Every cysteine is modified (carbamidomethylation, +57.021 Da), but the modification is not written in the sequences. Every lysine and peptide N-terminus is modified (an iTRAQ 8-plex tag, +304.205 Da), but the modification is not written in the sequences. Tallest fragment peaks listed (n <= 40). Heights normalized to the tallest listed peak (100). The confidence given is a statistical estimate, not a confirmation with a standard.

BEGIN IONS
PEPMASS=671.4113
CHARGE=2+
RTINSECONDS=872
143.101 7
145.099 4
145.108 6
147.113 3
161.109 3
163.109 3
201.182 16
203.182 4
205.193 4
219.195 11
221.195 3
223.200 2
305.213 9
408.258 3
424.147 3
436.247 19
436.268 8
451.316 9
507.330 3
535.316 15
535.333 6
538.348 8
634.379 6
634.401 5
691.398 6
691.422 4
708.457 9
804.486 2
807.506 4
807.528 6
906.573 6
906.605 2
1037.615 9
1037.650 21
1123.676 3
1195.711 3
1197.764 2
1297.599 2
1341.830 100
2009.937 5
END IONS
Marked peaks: y1 at 451.32; y2 at 538.35; y4 at 708.46; y5 at 807.53; y6 at 906.61; b1 at 436.25; b2 at 535.32; b3 at 634.38; b4 at 691.42; b5 at 804.49; y3-NH3 at 634.40; a1 at 408.26; a2 at 507.33; precursor at 1341.83; cleaved tag at 305.21
Peptide: MVVGISK
Confidence: tentative, 50%
Next best: MVVGLSK (tentative, 50%)
The sequence fits with Ile and with Leu.

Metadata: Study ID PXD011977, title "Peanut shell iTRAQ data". The analysed material came from Arachis hypogaea. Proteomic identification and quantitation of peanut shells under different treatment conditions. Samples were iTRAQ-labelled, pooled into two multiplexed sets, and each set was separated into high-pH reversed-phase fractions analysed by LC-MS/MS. Recorded for this sample: run type: fraction series; material: shell; extract: high-pH reversed-phase peptide fraction; itraq channels: mixed treatment conditions. Digestion was done with trypsin. Analysis was carried out on TripleTOF 5600.